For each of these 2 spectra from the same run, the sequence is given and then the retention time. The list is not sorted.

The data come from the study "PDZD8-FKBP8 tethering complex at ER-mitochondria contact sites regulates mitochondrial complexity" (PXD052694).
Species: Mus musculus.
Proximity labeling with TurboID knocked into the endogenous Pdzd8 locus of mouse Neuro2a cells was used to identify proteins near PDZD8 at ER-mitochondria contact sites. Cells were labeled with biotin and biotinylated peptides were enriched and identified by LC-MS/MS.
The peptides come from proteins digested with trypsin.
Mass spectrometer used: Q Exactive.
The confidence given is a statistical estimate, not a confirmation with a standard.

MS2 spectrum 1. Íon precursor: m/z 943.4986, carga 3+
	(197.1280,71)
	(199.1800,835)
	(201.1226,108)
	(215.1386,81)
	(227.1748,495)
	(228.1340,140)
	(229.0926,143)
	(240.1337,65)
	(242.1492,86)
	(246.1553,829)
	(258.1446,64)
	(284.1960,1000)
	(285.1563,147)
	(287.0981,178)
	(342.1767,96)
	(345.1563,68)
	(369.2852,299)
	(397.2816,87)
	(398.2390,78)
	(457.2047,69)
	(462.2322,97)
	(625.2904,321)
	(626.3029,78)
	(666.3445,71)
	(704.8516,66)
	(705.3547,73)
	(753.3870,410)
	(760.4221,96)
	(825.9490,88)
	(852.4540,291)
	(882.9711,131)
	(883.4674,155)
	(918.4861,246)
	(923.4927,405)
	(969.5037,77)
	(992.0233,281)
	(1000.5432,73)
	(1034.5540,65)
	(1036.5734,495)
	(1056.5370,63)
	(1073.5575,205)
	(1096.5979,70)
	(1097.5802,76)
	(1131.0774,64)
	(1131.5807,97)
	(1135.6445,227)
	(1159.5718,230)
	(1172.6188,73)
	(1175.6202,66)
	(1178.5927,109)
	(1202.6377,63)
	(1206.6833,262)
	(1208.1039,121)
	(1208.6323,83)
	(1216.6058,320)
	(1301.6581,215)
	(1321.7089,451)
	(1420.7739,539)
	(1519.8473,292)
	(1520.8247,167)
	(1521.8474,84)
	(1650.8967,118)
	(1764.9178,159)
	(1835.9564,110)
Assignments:
y2	246.1553
y4	462.2322
y5	625.2904
y6	753.3870
y7	852.4540
y8	923.4927
y9	1036.5734
y10	1135.6445
y11	1206.6833
y12	1321.7089
y13	1420.7739
y14	1519.8473
y14^2	760.4221
y15	1650.8967
y15^2	825.9490
y16	1764.9178
y16^2	882.9711
y17	1835.9564
y17^2	918.4861
y18^2	992.0233
y19^2	1073.5575
y20^2	1131.0774
y21^2	1159.5718
y22^2	1216.6058
y24^2	1301.6581
b2	227.1748
b3	284.1960
b4	397.2816
b11	1178.5927
y22-NH3^2	1208.1039
b7-NH3	666.3445
b22-NH3^2	1175.6202
a2	199.1800
a4	369.2852
IN internal	228.1340
GIN internal	285.1563
NGD internal	287.0981
GING internal	342.1767
NMV internal	345.1563
IGIN internal	398.2390
y16^2 isotope	883.4674
y20^2 isotope	1131.5807
Candidate peptides:
1) IIGINGDYFANMVVDAVLAVKYTDAR | 0.99
RT: 148.5 min

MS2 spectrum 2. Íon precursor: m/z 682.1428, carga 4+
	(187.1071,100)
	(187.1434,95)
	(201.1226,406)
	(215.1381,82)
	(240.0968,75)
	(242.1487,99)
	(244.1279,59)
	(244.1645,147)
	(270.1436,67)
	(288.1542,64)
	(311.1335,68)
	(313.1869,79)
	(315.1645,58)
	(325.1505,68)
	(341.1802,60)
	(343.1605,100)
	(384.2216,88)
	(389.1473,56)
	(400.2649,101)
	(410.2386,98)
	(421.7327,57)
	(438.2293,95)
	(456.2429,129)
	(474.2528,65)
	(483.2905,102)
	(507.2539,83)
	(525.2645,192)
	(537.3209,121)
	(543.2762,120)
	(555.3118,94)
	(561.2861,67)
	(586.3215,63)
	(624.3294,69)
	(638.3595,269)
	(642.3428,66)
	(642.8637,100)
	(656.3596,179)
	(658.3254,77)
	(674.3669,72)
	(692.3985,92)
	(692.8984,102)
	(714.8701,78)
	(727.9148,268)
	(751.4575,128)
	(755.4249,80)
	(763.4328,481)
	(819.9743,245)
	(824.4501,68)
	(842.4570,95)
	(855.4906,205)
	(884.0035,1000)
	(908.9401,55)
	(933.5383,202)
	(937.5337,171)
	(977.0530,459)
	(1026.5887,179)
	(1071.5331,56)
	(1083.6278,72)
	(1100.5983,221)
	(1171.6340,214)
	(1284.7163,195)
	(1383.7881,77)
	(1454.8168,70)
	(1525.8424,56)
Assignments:
y2	244.1645
y3	400.2649
y4	537.3209
y6	751.4575
y7	937.5337
y8	1100.5983
y9	1171.6340
y9^2	586.3215
y10	1284.7163
y10^2	642.8637
y11	1383.7881
y11^2	692.3985
y12	1454.8168
y12^2	727.9148
y13^2	763.4328
y14^2	819.9743
y15^2	855.4906
y16^2	884.0035
y17^2	933.5383
y18^2	977.0530
y19^2	1026.5887
b2	201.1226
b3	288.1542
b6	561.2861
b7	674.3669
b3-H2O	270.1436
b4-H2O	341.1802
b6-H2O	543.2762
b7-H2O	656.3596
b8-H2O	755.4249
b9-H2O	842.4570
VS internal	187.1071
TL-CO internal	187.1434
TL internal	215.1381
GAL internal	242.1487
SVG internal	244.1279
GALA internal	313.1869
SVGA internal	315.1645
y11^2 isotope	692.8984
Candidate peptides:
1) SLSATTLVSVGALAAVLAYWLTHRPK | 0.99
RT: 148.9 min